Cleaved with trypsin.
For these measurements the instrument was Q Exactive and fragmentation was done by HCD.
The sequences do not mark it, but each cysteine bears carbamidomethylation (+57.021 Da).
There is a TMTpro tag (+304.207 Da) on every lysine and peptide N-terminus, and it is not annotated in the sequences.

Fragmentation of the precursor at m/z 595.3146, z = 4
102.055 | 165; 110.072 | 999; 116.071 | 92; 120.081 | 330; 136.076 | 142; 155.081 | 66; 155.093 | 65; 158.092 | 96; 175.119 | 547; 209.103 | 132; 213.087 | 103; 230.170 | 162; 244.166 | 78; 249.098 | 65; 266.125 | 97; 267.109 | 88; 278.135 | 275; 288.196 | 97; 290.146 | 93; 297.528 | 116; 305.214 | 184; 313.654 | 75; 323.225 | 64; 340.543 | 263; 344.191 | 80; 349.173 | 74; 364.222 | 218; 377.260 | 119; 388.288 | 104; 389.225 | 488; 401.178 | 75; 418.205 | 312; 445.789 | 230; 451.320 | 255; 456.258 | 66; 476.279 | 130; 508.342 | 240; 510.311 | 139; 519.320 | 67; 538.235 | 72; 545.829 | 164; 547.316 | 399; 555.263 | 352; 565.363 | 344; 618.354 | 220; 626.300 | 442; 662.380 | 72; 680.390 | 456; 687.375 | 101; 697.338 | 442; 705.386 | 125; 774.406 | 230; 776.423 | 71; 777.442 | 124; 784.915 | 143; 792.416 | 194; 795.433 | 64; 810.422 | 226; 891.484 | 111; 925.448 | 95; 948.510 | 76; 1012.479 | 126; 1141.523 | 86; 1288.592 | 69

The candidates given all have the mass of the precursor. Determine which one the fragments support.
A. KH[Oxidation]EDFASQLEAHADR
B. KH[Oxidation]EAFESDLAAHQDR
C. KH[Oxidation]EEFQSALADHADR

Result: B, KH[Oxidation]EAFESDLAAHQDR.

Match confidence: fairly high, 90%
Fragment annotation: 102.055 (Imm-E) | 110.072 (Imm-H) | 120.081 (Imm-F) | 158.092 (y1-NH3) | 175.119 (y1) | 209.103 (internal-AH) | 266.125 (internal-HQ) | 278.135 (y4++) | 290.146 (y2) | 297.528 (b2+++) | 305.214 (intact tag) | 313.654 (y5++) | 340.543 (b3+++) | 349.173 (y6++) | 364.222 (b4+++) | 401.178 (y3-NH3) | 418.205 (y3) | 445.789 (b2++) | 456.258 (b6+++) | 510.311 (b3++) | 538.235 (y4-NH3) | 545.829 (b4++) | 555.263 (y4) | 626.300 (y5) | 697.338 (y6) | 784.915 (b8++) | 792.416 (y7-H2O) | 810.422 (y7) | 925.448 (y8) | 1012.479 (y9) | 1141.523 (y10) | 1288.592 (y11)